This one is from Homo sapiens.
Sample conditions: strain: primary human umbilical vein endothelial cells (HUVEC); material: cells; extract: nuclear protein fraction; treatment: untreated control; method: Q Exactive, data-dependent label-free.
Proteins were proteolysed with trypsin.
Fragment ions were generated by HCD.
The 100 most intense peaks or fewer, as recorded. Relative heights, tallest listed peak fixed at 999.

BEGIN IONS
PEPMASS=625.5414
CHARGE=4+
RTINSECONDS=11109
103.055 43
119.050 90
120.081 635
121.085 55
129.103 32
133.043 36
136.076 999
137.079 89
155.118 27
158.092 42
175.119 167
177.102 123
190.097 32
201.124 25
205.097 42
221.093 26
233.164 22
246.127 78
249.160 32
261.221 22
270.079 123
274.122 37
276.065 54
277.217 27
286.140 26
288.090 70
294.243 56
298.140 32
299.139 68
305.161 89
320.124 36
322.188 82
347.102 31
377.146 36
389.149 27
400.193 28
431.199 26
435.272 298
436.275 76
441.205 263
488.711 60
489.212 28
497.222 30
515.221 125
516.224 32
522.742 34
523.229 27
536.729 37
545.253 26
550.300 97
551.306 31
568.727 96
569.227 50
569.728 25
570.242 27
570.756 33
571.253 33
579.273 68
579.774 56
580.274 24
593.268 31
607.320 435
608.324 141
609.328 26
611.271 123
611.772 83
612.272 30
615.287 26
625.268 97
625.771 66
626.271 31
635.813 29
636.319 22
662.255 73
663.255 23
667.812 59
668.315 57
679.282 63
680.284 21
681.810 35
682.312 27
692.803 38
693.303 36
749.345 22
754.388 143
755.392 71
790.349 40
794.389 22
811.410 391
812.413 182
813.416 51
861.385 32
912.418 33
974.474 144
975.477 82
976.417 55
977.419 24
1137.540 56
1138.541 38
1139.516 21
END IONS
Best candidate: AGRDDM(ox)KADC(cam)ILYYGFGDIFR
Confidence: high, 99%
PTMs: oxidation on M6 and carbamidomethylation on C10 | Precursor error: +0.3 ppm | Explained intensity: 72% | Protein match: ATP-dependent DNA helicase Q1 (RECQL, P46063) | Position in protein: 405-425 | Taxon: Homo sapiens
Peak identities: immonium F = 120.081, immonium F iso1 = 121.085, immonium C(cam) = 133.043, immonium Y = 136.076, immonium Y iso1 = 137.079, y1-NH3 = 158.092, y1 = 175.119, int GF-CO = 177.102, int GF = 205.097, int YG = 221.093, int C(cam)I-CO = 246.127, int C(cam)I = 274.122, int DC(cam) = 276.065, int GDI = 286.140, y2-NH3 = 305.161, int FGD = 320.124, y2 = 322.188, int ADC(cam) = 347.102, int GFGD = 377.146, int DC(cam)I = 389.149, b4 = 400.193, b8²⁺ = 431.199, y3 = 435.272, y3 iso1 = 436.275, b9²⁺ = 488.711, b9²⁺ iso1 = 489.212, b5 = 515.221, b5 iso1 = 516.224, y4 = 550.300, y4 iso1 = 551.306, b10²⁺ = 568.727, b10²⁺ iso1 = 569.227, b10²⁺ iso2 = 569.728, y5 = 607.320, y5 iso1 = 608.324, y5 iso2 = 609.328, b6 = 662.255, b6 iso1 = 663.255, b12²⁺ = 681.810, b12²⁺ iso1 = 682.312, y6 = 754.388, y6 iso1 = 755.392, b7 = 790.349, y7-NH3 = 794.389, y7 = 811.410, y7 iso1 = 812.413, y7 iso2 = 813.416, b8 = 861.385, b9-CH4SO = 912.418, y8 = 974.474, y8 iso1 = 975.477, b9 = 976.417, b9 iso1 = 977.419, y9 = 1137.540, y9 iso1 = 1138.541